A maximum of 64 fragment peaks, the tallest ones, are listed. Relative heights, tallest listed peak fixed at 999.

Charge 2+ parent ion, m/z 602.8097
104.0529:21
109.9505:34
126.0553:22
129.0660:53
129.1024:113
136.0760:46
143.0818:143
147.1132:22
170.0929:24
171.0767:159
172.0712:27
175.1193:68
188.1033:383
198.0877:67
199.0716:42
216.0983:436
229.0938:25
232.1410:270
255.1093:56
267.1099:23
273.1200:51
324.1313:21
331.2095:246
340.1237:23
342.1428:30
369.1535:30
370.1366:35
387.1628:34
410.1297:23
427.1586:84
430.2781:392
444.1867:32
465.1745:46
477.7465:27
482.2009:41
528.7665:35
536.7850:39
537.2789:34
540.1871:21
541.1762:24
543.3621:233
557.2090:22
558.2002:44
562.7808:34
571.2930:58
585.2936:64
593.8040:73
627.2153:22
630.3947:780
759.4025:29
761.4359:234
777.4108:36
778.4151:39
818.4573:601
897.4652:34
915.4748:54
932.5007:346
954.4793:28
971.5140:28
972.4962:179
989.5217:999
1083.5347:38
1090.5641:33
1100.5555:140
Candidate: NTGNGMSIVVGR [99%]
Elemental formula: C48H85N17O17S; Theoretical neutral mass: 1203.6030 Da; Error: +1.5 ppm; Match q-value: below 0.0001; Protein match: Aspartate-semialdehyde dehydrogenase (asd, Q6LXG0); Protein positions: 299-310; Taxon: Methanococcus maripaludis; Observed mass: 1203.605 Da; Residues the ladder does not order: none
Labelled peaks: 104.0529: imm(M), 172.0712: internal GN, 175.1193: y1, 188.1033: a2, 198.0877: b2-H2O, 199.0716: b2-NH3, 216.0983: b2, 229.0938: internal GNG, 232.1410: y2, 255.1093: b3-H2O, 273.1200: b3, 331.2095: y3, 369.1535: b4-H2O, 370.1366: b4-NH3, 387.1628: b4, 427.1586: b5-NH3, 430.2781: y4, 444.1867: b5, 536.7850: y11-H2O++, 537.2789: y11-NH3++, 543.3621: y5, 557.2090: b6-H2O, 558.2002: b6-NH3, 593.8040: parent-H2O++, 630.3947: y6, 761.4359: y7, 818.4573: y8, 915.4748: y9-NH3, 932.5007: y9, 971.5140: y10-H2O, 972.4962: y10-NH3, 989.5217: y10, 1090.5641: y11

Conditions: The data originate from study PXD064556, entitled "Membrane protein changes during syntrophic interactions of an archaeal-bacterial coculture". Species listed for the study: Nitratidesulfovibrio vulgaris str. Hildenborough and Methanococcus maripaludis S2. The sample: treatment: monoculture; material: whole cells; medium: CCMA medium, anaerobic, 37 °C; time: stationary phase. Enzymatic digestion was performed using trypsin. Acquired on Orbitrap Exploris 480 with HCD.